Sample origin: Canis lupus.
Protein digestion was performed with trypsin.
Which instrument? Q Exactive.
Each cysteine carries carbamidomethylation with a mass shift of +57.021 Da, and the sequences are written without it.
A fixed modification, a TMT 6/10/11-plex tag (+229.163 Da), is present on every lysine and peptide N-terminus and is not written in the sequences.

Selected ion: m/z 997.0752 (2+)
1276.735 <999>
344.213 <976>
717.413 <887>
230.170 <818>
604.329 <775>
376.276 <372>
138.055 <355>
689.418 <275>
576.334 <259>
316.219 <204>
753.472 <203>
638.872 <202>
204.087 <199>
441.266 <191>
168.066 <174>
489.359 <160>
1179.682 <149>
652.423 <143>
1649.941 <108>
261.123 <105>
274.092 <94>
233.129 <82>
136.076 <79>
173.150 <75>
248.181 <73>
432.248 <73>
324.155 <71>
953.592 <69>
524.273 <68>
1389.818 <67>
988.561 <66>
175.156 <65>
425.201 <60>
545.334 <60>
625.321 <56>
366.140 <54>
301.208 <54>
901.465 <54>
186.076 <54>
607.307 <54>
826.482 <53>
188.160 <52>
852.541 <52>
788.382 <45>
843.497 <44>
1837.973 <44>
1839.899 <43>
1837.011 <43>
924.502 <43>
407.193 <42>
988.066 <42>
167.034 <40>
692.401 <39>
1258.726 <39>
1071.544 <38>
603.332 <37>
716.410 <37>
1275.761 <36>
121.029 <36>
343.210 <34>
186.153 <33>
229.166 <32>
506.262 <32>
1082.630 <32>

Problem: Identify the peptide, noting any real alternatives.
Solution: NPYLPPETVTYLK [99%]

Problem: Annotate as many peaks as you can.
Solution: 376.28 -> y1, 489.36 -> y2, 652.42 -> y3, 753.47 -> y4, 852.54 -> y5, 953.59 -> y6, 1082.63 -> y7, 1179.68 -> y8, 1276.74 -> y9, 638.87 -> y9^2+, 1389.82 -> y10, 1649.94 -> y12, 344.21 -> b1, 441.27 -> b2, 604.33 -> b3, 717.41 -> b4, 1258.73 -> y9-H2O, 316.22 -> a1, 576.33 -> a3, 689.42 -> a4, 988.07 -> precursor-H2O^2+, 988.56 -> precursor-NH3^2+, 233.13 -> PY-CO internal, 261.12 -> PY internal, 324.16 -> PPE internal, 425.20 -> PPET internal, 524.27 -> PPETV internal, 625.32 -> PPETVT internal, 136.08 -> immonium Y, 230.17 -> intact tag
Probably co-isolated: AMLFTYDQYQEK (2+), giving 432.25 -> b2, 545.33 -> b3, 692.40 -> b4, 924.50 -> y5, 1071.54 -> b7